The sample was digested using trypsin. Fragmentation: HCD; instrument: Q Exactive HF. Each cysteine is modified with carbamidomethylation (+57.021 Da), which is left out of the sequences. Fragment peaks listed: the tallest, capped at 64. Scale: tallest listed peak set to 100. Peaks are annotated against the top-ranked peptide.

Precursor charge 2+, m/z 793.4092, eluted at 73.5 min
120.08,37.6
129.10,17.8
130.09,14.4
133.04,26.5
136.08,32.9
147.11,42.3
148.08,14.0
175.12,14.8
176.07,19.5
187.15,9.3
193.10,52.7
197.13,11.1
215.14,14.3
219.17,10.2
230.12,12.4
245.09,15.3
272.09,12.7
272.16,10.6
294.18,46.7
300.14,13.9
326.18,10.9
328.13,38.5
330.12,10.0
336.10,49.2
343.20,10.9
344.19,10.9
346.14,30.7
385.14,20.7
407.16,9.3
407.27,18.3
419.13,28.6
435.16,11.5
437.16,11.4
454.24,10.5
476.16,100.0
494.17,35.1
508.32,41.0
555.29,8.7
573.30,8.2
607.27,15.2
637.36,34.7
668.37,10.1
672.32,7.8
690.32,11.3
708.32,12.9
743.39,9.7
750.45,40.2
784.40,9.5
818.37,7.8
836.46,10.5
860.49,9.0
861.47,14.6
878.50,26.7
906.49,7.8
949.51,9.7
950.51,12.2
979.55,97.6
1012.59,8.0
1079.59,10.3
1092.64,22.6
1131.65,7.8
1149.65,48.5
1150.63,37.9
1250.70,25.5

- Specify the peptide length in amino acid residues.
  It contains 13 residues.

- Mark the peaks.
  147.11 is y1+; 294.18 is y2+; 407.27 is y3+; 508.32 is y4+; 637.36 is y5+; 750.45 is y6+; 878.50 is y7+; 979.55 is y8+; 1092.64 is y9+; 1149.65 is y10+; 1250.70 is y11+; 176.07 is b1+; 336.10 is b2+; 494.17 is b4+; 129.10 is y1-H2O+; 130.09 is y1-NH3+; 860.49 is y7-H2O+; 861.47 is y7-NH3+; 1131.65 is y10-H2O+; 419.13 is b3-H2O+; 476.16 is b4-H2O+; 148.08 is a1+; 784.40 is p-H2O++; 187.15 is internal LT-CO; 197.13 is internal LT-H2O; 215.14 is internal LT; 230.12 is internal TQ; 272.16 is internal TGL; 343.20 is internal LTQ; 120.08 is F immonium; 133.04 is C(cam) immonium

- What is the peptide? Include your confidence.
  [Formyl]-FCTGLTQIETLFK (highly likely)

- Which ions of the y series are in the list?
  y1, y2, y3, y4, y5, y6, y7, y8, y9, y10 and y11.

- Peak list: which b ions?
  b1, b2 and b4.

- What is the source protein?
  Creatine kinase B-type (CKB, P12277), residues 253 to 265.

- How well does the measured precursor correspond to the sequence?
  The calculated m/z equals 793.4002; accordingly, the error equals +11.4 ppm.